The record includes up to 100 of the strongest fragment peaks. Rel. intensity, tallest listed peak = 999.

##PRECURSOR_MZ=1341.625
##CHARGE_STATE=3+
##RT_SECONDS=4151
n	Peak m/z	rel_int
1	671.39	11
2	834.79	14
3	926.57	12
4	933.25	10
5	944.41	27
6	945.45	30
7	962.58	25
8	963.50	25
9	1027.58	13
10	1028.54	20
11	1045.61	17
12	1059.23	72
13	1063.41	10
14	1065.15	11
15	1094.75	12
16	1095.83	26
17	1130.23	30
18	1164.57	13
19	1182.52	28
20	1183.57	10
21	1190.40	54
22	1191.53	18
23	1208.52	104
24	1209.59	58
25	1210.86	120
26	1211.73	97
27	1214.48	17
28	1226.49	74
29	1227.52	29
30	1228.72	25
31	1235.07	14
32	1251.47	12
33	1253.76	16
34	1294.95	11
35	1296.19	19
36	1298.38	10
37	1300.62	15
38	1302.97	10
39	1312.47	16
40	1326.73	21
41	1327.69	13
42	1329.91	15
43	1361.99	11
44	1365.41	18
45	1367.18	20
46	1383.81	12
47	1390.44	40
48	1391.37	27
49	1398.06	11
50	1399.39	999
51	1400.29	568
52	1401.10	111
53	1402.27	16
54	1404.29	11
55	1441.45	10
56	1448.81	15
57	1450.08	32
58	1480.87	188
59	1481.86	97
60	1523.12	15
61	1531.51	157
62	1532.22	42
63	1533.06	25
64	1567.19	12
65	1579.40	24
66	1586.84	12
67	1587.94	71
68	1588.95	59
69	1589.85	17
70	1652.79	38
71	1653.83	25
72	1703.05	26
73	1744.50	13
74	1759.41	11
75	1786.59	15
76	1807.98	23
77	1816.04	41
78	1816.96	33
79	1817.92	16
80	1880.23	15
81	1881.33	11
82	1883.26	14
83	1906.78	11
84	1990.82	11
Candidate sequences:
  TYGAPETELTYPPNMVAAPLAEEEHVSSATSITEC[Propionamide]DK (0.35)
Neutral mass: 4021.853 Da
Fragment ions:
  944.41 b9-H2O
  962.58 b9
  1130.23 y21²⁺
  1208.52 b11-H2O
  1209.59 b11-H2O 13C
  1210.86 y33³⁺
  1226.49 b11
  1227.52 b11 13C
  1399.39 y26²⁺
  1480.87 y27²⁺
  1531.51 y28²⁺
  1587.94 y29²⁺
  1703.05 y31²⁺
  1816.04 y33²⁺

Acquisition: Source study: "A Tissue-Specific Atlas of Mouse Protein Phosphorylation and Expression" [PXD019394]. The sample comes from Mus musculus. The sample: run type: fraction series; material: brain; extract: whole proteome, in-gel tryptic digest; fraction: 1. Enzyme: trypsin. Run on LTQ Orbitrap, fragmented with CID. The fragment scans are low resolution (about ±0.5 m/z).